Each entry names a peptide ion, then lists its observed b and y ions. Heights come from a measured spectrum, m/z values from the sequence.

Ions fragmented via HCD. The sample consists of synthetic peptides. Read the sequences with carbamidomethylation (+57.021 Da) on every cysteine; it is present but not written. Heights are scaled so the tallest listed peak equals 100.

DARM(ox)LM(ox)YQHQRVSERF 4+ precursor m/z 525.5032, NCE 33
166.0863 14 y1
187.0713 4 b2
245.6076 8 b4++
302.1496 8 b5++
322.1874 4 y2
343.1725 6 b3
353.5212 8 y8+++
375.6673 11 b6++
397.2194 6 y6++
450.5618 8 y10+++
451.2299 4 y3
461.2487 25 y7++
488.2274 3 b11+++
490.2079 13 b4
499.5736 3 y11+++
521.2502 20 b12+++
529.7781 100 y8++
537.2683 3 y12+++
538.2620 6 y4
593.8074 45 y9++
603.2919 21 b5
637.3304 4 y5
638.3138 7 y14+++
675.3391 65 y10++
748.8568 7 y11++
750.3273 7 b6

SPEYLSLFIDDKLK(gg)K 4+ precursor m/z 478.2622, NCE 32
147.1128 11 y1
185.0921 12 b2
249.1571 3 y5+++
314.1347 39 b3
315.7185 5 y4++
325.1941 1 y7+++
373.2320 20 y5++
374.2169 4 y8+++
389.2507 21 y2
430.7455 40 y6++
477.1980 37 b4
487.2875 71 y7++
502.3347 21 y3
560.8217 100 y8++
590.2820 22 b5
617.3637 18 y9++
630.4297 14 y4
660.8797 14 y10++
677.3141 16 b6
745.4567 19 y5
790.3981 3 b7
860.4836 62 y6
973.5677 16 y7
1120.6361 5 y8

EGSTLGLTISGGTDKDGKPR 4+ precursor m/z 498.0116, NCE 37
175.1190 6 y1
187.0713 3 b2
229.1477 3 y4++
272.1717 17 y2
350.7086 6 y6++
400.2667 2 y3
408.2221 4 y7++
457.2881 27 y4
458.7460 4 y8++
487.2567 11 y9++
515.7675 29 y10++
545.2566 2 b6
559.2834 100 y11++
572.3151 20 y5
615.8255 19 y12++
658.3406 2 b7
666.3493 16 y13++
700.4100 13 y6
722.8914 1 y14++
751.4021 4 y15++
759.3883 2 b8
815.4370 7 y7
916.4847 2 y8
973.5061 2 y9
1030.5276 5 y10
1117.5596 12 y11

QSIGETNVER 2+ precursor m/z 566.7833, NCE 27
175.1190 8 y1
216.0979 18 b2
304.1616 12 y2
329.1819 8 b3
402.6960 2 y7++
403.2299 7 y3
459.2380 12 y8++
515.2460 1 b5
517.2729 17 y4
618.3206 59 y5
747.3632 19 y6
804.3846 100 y7
917.4687 35 y8
1004.5007 11 y9

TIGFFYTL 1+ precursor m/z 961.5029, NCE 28
215.1390 69 b2
233.1496 67 y2
272.1605 88 b3
396.2129 40 y3
419.2289 100 b4
543.2813 23 y4
566.2973 59 b5
690.3497 6 y5
729.3607 53 b6
747.3712 6 y6
830.4083 21 b7

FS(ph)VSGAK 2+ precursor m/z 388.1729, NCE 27
147.1128 33 y1
218.1499 17 y2
275.1714 31 y3
315.0740 13 b2
362.2034 100 y4
461.2718 53 y5
628.2702 36 y6

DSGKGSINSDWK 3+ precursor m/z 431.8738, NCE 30
147.1128 23 y1
203.0663 21 b2
325.1506 1 y5++
333.1921 100 y2
388.1827 4 b4
445.2041 8 b5
448.2191 14 y3
532.2361 57 b6
535.2511 43 y4
546.2776 13 y10++
589.7936 9 y11++
645.3203 16 b7
649.2940 54 y5
759.3632 8 b8
762.3781 4 y6
846.3952 2 b9
849.4101 4 y7
906.4316 21 y8
961.4221 1 b10

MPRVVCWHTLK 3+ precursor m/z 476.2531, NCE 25
147.1128 8 y1
249.6554 2 y4++
260.1969 2 y2
292.1729 2 b5++
342.6950 1 y5++
361.2445 6 y3
372.1882 3 b6++
422.7104 2 y6++
484.2701 3 b4
498.3035 7 y4
533.7573 6 b8++
583.3384 5 b5
584.2811 10 b9++
599.8293 4 y9++
640.8232 9 b10++
648.3557 100 y10++
684.3828 7 y5
743.3691 4 b6
844.4134 4 y6
929.4484 2 b7